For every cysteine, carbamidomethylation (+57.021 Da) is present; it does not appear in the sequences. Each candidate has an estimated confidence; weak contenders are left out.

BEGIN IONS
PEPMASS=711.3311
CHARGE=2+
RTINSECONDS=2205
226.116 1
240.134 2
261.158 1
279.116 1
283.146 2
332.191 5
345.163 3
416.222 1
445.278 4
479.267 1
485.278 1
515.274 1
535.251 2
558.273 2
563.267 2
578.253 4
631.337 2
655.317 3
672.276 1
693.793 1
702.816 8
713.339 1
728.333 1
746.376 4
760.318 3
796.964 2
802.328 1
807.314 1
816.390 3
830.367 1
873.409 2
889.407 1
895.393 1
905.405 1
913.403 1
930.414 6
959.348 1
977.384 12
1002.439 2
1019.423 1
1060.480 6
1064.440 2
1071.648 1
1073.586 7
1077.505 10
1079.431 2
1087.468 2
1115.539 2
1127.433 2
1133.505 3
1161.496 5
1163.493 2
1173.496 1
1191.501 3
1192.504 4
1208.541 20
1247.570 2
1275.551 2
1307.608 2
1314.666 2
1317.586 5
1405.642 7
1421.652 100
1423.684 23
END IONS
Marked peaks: 261.158 [y2], 332.191 [y3], 345.163 [b3], 445.278 [y4], 702.816 [precursor-NH3^2], 728.333 [y6-NH3], 816.390 [y7], 913.403 [y8-NH3], 977.384 [b8], 1060.480 [y9-NH3], 1077.505 [y9], 1133.505 [a10], 1161.496 [b10], 1191.501 [y10-NH3], 1192.504 [y10-NH3 isotope], 1208.541 [y10], 1275.551 [b11], 1307.608 [y11], 1421.652 [precursor]
Putative peptide: NVMFNAYDIANK and a sodium ion in place of a proton (+21.982 Da), position not fixed by the fragments
Probability correct: 90%
Source protein: Susd and RagB outer membrane lipoprotein (SAMN05444388_10227, A0A1M5IBB6)
Residues: 114-125

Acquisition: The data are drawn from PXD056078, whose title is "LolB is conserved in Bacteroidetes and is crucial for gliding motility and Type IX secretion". Species of origin: Flavobacterium johnsoniae. Outer membrane fractions of Flavobacterium johnsoniae wild type and lolA1 or lolB1 deletion strains grown in rich CYE medium were compared by label-free proteomics. The aim was to see which outer membrane proteins and lipoproteins, especially gliding and Type IX secretion components, depend on LolA1 and LolB1. The digestion used trypsin. Acquired on timsTOF Pro.